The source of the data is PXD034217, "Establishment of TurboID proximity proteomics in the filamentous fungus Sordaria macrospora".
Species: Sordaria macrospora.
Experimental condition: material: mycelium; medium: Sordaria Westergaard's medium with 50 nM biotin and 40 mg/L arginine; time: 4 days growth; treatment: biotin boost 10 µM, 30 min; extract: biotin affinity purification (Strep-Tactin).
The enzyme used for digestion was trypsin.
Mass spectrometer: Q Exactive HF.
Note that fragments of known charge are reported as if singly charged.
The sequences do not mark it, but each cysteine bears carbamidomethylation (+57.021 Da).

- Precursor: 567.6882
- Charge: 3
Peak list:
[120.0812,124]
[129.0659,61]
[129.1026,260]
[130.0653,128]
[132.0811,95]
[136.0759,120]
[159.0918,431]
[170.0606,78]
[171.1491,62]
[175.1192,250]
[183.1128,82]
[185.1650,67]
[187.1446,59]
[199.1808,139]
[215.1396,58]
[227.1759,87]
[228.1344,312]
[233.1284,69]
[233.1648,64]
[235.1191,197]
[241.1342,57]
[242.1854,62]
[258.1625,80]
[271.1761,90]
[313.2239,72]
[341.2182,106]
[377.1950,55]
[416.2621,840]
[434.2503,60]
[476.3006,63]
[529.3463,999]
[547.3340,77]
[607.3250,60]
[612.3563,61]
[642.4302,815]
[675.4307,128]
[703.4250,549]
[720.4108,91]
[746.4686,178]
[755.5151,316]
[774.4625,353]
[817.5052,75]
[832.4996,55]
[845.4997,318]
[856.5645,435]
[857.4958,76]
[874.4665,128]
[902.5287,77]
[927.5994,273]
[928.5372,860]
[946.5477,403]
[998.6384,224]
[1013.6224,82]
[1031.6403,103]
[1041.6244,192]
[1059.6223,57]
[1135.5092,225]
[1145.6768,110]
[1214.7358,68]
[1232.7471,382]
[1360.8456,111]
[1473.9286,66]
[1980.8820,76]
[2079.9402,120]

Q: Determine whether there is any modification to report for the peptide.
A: The answer is no.

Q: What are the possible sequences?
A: AGVLKPHAATLLIGAIR
How sure: secure

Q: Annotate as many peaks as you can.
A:
529.35 → y5
928.54 → b10-18
416.26 → y4
642.43 → y6
703.43 → b7
856.56 → y8
946.55 → b10
1232.75 → y12
774.46 → b8
845.50 → b9
755.52 → y7
228.13 → b3
927.60 → y9
175.12 → y1
998.64 → y10
235.12 → int PH
1041.62 → b11-18
746.47 → a8
199.18 → int LL-28
675.43 → a7
1360.85 → y13
341.22 → b4
1031.64 → a11
271.18 → y2-17
227.18 → int LL
817.51 → a9
313.22 → a4
1214.74 → y12-18
1473.93 → y14
476.30 → int LKPH
242.19 → int LK
129.07 → b2
434.25 → int KPHA
187.14 → int TL-28
215.14 → int TL
1059.62 → b11
377.20 → int PHAA

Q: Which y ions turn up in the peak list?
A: y1, y4, y5, y6, y7, y8, y9, y10, y12, y13 and y14.

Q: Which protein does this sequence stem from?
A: Pyruvate carboxylase (SMACR_05967, A0A8S8ZUM7), residues 716 to 732.

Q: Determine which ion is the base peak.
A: m/z 529.3463, ion y5, the last 5 residues (IGAIR), charge 1+.